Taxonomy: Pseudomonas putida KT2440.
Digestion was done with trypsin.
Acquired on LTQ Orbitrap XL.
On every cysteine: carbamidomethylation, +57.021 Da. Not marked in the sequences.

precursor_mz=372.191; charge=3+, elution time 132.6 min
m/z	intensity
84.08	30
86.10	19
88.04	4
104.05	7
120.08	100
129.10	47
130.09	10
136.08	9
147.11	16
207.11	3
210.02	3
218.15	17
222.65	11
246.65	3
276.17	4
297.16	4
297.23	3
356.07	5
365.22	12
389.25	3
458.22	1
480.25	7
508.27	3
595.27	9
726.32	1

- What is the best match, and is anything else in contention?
  FKLMDDFAK
Reliability: confident

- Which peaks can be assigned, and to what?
  84.08 → immonium K-17
86.10 → immonium L/I
88.04 → immonium D
104.05 → immonium M
120.08 → immonium F
129.10 → y1-18
130.09 → y1-17
147.11 → y1
218.15 → y2
276.17 → b2
365.22 → y3
389.25 → b3
480.25 → y4
595.27 → y5
726.32 → y6